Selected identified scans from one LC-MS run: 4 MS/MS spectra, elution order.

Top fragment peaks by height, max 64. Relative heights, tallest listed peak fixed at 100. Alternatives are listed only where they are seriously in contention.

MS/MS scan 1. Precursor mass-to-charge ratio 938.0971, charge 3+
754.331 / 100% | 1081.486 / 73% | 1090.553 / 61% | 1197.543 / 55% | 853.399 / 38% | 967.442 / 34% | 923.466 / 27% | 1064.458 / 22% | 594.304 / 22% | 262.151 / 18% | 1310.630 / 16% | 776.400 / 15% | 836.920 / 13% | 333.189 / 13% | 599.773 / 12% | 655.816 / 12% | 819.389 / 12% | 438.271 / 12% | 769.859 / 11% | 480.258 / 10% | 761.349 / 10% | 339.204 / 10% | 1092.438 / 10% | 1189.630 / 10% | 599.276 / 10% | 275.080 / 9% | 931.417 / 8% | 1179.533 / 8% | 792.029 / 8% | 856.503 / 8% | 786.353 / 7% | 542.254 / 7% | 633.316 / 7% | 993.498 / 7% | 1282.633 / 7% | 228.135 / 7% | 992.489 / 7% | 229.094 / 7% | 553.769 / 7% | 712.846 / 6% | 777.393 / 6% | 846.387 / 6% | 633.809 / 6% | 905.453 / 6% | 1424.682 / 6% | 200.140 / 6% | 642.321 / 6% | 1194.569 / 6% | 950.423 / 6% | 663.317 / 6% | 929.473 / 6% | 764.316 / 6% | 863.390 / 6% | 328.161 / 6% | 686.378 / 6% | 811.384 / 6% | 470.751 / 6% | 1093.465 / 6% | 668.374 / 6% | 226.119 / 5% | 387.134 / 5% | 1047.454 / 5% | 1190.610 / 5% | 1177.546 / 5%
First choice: [Carbamyl]-RRFSTMPFMFC[Carbamidomethyl]NINNVC[Carbamidomethyl]NFASR, 90%
Peak labels:
754.331 / 100% [y6] | 1081.486 / 73% [y9] | 1090.553 / 61% [unknown] | 1197.543 / 55% [unknown] | 853.399 / 38% [y7] | 967.442 / 34% [y8] | 923.466 / 27% [unknown] | 1064.458 / 22% [y9-NH3] | 594.304 / 22% [y5] | 262.151 / 18% [y2] | 1310.630 / 16% [unknown] | 776.400 / 15% [unknown] | 836.920 / 13% [unknown] | 333.189 / 13% [y3] | 599.773 / 12% [unknown] | 655.816 / 12% [unknown] | 819.389 / 12% [unknown] | 438.271 / 12% [unknown] | 769.859 / 11% [unknown] | 480.258 / 10% [y4] | 761.349 / 10% [unknown] | 339.204 / 10% [unknown] | 1092.438 / 10% [unknown] | 1189.630 / 10% [unknown] | 599.276 / 10% [unknown] | 275.080 / 9% [int(C[Carbamidomethyl]N)] | 931.417 / 8% [unknown] | 1179.533 / 8% [unknown] | 792.029 / 8% [unknown] | 856.503 / 8% [unknown] | 786.353 / 7% [unknown] | 542.254 / 7% [unknown] | 633.316 / 7% [unknown] | 993.498 / 7% [unknown] | 1282.633 / 7% [unknown] | 228.135 / 7% [int(NI)] | 992.489 / 7% [unknown] | 229.094 / 7% [int(NN)] | 553.769 / 7% [unknown] | 712.846 / 6% [unknown] | 777.393 / 6% [unknown] | 846.387 / 6% [unknown] | 633.809 / 6% [unknown] | 905.453 / 6% [unknown] | 1424.682 / 6% [unknown] | 200.140 / 6% [int(NI-CO)] | 642.321 / 6% [unknown] | 1194.569 / 6% [y10] | 950.423 / 6% [y8-NH3] | 663.317 / 6% [unknown] | 929.473 / 6% [unknown] | 764.316 / 6% [unknown] | 863.390 / 6% [unknown] | 328.161 / 6% [int(NNV)] | 686.378 / 6% [unknown] | 811.384 / 6% [unknown] | 470.751 / 6% [unknown] | 1093.465 / 6% [unknown] | 668.374 / 6% [unknown] | 226.119 / 5% [unknown] | 387.134 / 5% [unknown] | 1047.454 / 5% [unknown] | 1190.610 / 5% [unknown] | 1177.546 / 5% [y10-NH3]

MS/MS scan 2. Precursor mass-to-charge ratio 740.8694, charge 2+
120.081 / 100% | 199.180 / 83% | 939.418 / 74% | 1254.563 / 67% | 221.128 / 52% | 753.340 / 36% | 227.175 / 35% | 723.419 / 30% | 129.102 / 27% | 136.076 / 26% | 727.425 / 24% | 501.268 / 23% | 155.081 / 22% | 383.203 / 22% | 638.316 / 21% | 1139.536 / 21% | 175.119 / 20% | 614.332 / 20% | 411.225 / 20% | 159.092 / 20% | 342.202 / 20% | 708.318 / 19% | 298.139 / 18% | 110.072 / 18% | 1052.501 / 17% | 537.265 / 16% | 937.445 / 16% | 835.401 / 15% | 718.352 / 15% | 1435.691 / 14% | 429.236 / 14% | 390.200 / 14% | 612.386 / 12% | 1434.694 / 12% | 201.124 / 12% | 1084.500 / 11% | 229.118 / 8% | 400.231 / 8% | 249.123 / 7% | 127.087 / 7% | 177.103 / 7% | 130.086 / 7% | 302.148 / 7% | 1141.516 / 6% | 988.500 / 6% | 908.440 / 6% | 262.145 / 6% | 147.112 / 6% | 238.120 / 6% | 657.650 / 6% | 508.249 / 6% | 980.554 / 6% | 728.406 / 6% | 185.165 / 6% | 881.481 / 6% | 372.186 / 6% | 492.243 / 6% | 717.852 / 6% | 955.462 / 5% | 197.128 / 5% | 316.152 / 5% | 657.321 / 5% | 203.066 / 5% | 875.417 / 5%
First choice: LLDSLWDTFQN[Deamidated]K, 85% / LLDSLWDTFQ[Deamidated]NK, 10%
Peak labels (first sequence):
120.081 / 100% [Imm-F] | 199.180 / 83% [a2] | 939.418 / 74% [y7] | 1254.563 / 67% [y10] | 221.128 / 52% [int(TF-CO)] | 753.340 / 36% [y6] | 227.175 / 35% [b2] | 723.419 / 30% [unknown] | 129.102 / 27% [y1-H2O] | 136.076 / 26% [unknown] | 727.425 / 24% [unknown] | 501.268 / 23% [unknown] | 155.081 / 22% [unknown] | 383.203 / 22% [unknown] | 638.316 / 21% [y5] | 1139.536 / 21% [y9] | 175.119 / 20% [unknown] | 614.332 / 20% [unknown] | 411.225 / 20% [b4-H2O] | 159.092 / 20% [Imm-W] | 342.202 / 20% [b3] | 708.318 / 19% [unknown] | 298.139 / 18% [int(LDS-H2O)] | 110.072 / 18% [unknown] | 1052.501 / 17% [y8] | 537.265 / 16% [y4] | 937.445 / 16% [unknown] | 835.401 / 15% [unknown] | 718.352 / 15% [unknown] | 1435.691 / 14% [unknown] | 429.236 / 14% [b4] | 390.200 / 14% [y3] | 612.386 / 12% [unknown] | 1434.694 / 12% [unknown] | 201.124 / 12% [int(SL)] | 1084.500 / 11% [unknown] | 229.118 / 8% [int(LD)] | 400.231 / 8% [unknown] | 249.123 / 7% [int(TF)] | 127.087 / 7% [unknown] | 177.103 / 7% [unknown] | 130.086 / 7% [y1-NH3] | 302.148 / 7% [unknown] | 1141.516 / 6% [unknown] | 988.500 / 6% [unknown] | 908.440 / 6% [unknown] | 262.145 / 6% [unknown] | 147.112 / 6% [y1] | 238.120 / 6% [unknown] | 657.650 / 6% [unknown] | 508.249 / 6% [unknown] | 980.554 / 6% [unknown] | 728.406 / 6% [unknown] | 185.165 / 6% [unknown] | 881.481 / 6% [unknown] | 372.186 / 6% [y3-H2O] | 492.243 / 6% [unknown] | 717.852 / 6% [unknown] | 955.462 / 5% [unknown] | 197.128 / 5% [unknown] | 316.152 / 5% [int(LDS)] | 657.321 / 5% [unknown] | 203.066 / 5% [int(DS)] | 875.417 / 5% [unknown]

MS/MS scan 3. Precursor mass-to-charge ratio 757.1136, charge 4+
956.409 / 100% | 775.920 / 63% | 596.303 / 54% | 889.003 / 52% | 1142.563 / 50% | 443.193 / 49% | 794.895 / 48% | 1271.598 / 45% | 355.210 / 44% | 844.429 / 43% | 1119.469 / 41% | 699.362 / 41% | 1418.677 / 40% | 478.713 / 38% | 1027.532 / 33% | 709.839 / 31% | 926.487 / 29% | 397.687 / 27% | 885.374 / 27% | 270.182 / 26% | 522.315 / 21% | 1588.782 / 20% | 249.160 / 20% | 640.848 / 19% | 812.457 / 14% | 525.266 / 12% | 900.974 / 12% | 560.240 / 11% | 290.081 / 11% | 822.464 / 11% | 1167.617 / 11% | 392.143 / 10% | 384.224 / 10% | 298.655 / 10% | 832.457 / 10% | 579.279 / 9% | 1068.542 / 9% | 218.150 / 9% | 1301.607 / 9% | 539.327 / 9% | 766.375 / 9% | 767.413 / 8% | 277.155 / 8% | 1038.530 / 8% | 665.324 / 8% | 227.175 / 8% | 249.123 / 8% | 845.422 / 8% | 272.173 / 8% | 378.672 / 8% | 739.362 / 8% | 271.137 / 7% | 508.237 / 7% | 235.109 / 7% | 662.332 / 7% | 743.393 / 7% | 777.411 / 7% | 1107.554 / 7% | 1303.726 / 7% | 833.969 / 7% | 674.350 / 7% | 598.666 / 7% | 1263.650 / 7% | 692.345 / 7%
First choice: [Acetyl]-M[Oxidation]ALQEAC[Carbamidomethyl]EAYLVGLFEDTNLC[Carbamidomethyl]AIHAK, 90%
Peak labels:
956.409 / 100% [unknown] | 775.920 / 63% [unknown] | 596.303 / 54% [unknown] | 889.003 / 52% [unknown] | 1142.563 / 50% [y10] | 443.193 / 49% [unknown] | 794.895 / 48% [y14 2+] | 1271.598 / 45% [y11] | 355.210 / 44% [y3] | 844.429 / 43% [y15 2+] | 1119.469 / 41% [unknown] | 699.362 / 41% [y6] | 1418.677 / 40% [y12] | 478.713 / 38% [unknown] | 1027.532 / 33% [y9] | 709.839 / 31% [y12 2+] | 926.487 / 29% [y8] | 397.687 / 27% [unknown] | 885.374 / 27% [unknown] | 270.182 / 26% [int(LVG)] | 522.315 / 21% [unknown] | 1588.782 / 20% [y14] | 249.160 / 20% [unknown] | 640.848 / 19% [unknown] | 812.457 / 14% [y7] | 525.266 / 12% [unknown] | 900.974 / 12% [y16 2+] | 560.240 / 11% [unknown] | 290.081 / 11% [unknown] | 822.464 / 11% [unknown] | 1167.617 / 11% [unknown] | 392.143 / 10% [int(FED)] | 384.224 / 10% [unknown] | 298.655 / 10% [unknown] | 832.457 / 10% [unknown] | 579.279 / 9% [unknown] | 1068.542 / 9% [unknown] | 218.150 / 9% [y2] | 1301.607 / 9% [unknown] | 539.327 / 9% [y5] | 766.375 / 9% [y13 2+] | 767.413 / 8% [unknown] | 277.155 / 8% [unknown] | 1038.530 / 8% [unknown] | 665.324 / 8% [unknown] | 227.175 / 8% [unknown] | 249.123 / 8% [unknown] | 845.422 / 8% [unknown] | 272.173 / 8% [unknown] | 378.672 / 8% [unknown] | 739.362 / 8% [unknown] | 271.137 / 7% [unknown] | 508.237 / 7% [unknown] | 235.109 / 7% [unknown] | 662.332 / 7% [unknown] | 743.393 / 7% [unknown] | 777.411 / 7% [unknown] | 1107.554 / 7% [unknown] | 1303.726 / 7% [unknown] | 833.969 / 7% [unknown] | 674.350 / 7% [unknown] | 598.666 / 7% [unknown] | 1263.650 / 7% [unknown] | 692.345 / 7% [unknown]

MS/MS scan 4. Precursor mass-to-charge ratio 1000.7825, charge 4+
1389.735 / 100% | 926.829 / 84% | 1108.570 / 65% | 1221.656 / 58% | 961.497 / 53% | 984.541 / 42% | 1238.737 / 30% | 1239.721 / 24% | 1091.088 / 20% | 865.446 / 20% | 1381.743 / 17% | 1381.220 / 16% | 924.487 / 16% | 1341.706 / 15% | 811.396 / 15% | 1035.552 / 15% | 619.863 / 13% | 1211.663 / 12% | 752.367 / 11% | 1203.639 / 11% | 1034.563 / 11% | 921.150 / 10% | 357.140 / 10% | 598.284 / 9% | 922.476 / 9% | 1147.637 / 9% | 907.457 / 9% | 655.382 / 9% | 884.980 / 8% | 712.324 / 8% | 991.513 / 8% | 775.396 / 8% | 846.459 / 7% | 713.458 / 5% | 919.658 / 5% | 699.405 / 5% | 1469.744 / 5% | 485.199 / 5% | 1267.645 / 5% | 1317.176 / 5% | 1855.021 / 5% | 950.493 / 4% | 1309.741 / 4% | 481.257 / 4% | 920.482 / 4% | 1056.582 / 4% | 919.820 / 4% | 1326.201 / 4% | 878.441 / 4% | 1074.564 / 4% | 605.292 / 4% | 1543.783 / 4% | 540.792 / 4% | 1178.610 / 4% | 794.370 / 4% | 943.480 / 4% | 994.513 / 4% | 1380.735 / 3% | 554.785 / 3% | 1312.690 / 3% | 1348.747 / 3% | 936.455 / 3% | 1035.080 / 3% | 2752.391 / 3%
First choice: SVGIKDVFDFIPGSDQLNVISC[Carbamidomethyl]QGLAPSQGRPGLSLVK at M+1, 90%
Peak labels:
1389.735 / 100% [y27 2+] | 926.829 / 84% [y27 3+] | 1108.570 / 65% [b10] | 1221.656 / 58% [b11] | 961.497 / 53% [b9] | 984.541 / 42% [y19 2+] | 1238.737 / 30% [y12] | 1239.721 / 24% [unknown] | 1091.088 / 20% [y21 2+] | 865.446 / 20% [unknown] | 1381.743 / 17% [unknown] | 1381.220 / 16% [b26 2+] | 924.487 / 16% [unknown] | 1341.706 / 15% [unknown] | 811.396 / 15% [unknown] | 1035.552 / 15% [unknown] | 619.863 / 13% [y12 2+] | 1211.663 / 12% [y23 2+] | 752.367 / 11% [unknown] | 1203.639 / 11% [b11-H2O] | 1034.563 / 11% [unknown] | 921.150 / 10% [unknown] | 357.140 / 10% [int(PGSD)] | 598.284 / 9% [int(PGSDQL)] | 922.476 / 9% [unknown] | 1147.637 / 9% [y22 2+] | 907.457 / 9% [unknown] | 655.382 / 9% [y13 2+] | 884.980 / 8% [unknown] | 712.324 / 8% [unknown] | 991.513 / 8% [unknown] | 775.396 / 8% [unknown] | 846.459 / 7% [b8] | 713.458 / 5% [y7] | 919.658 / 5% [unknown] | 699.405 / 5% [b7] | 1469.744 / 5% [unknown] | 485.199 / 5% [int(PGSDQ)] | 1267.645 / 5% [unknown] | 1317.176 / 5% [unknown] | 1855.021 / 5% [y18] | 950.493 / 4% [unknown] | 1309.741 / 4% [y13] | 481.257 / 4% [b9 2+] | 920.482 / 4% [unknown] | 1056.582 / 4% [unknown] | 919.820 / 4% [unknown] | 1326.201 / 4% [unknown] | 878.441 / 4% [unknown] | 1074.564 / 4% [unknown] | 605.292 / 4% [unknown] | 1543.783 / 4% [unknown] | 540.792 / 4% [unknown] | 1178.610 / 4% [unknown] | 794.370 / 4% [unknown] | 943.480 / 4% [b9-H2O] | 994.513 / 4% [unknown] | 1380.735 / 3% [y27-H2O 2+] | 554.785 / 3% [b10 2+] | 1312.690 / 3% [y25 2+] | 1348.747 / 3% [unknown] | 936.455 / 3% [unknown] | 1035.080 / 3% [unknown] | 2752.391 / 3% [unknown]

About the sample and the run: Sample source (organism): Homo sapiens. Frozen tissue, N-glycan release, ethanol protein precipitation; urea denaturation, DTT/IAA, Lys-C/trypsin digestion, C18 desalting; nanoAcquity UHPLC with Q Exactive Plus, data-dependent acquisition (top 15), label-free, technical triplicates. Experimental condition: material: lung tissue; clinical group: adjacent non-malignant lung tissue; method: nanoLC-MS/MS, Q Exactive Plus, data-dependent, label-free. The data were collected using HCD fragmentation.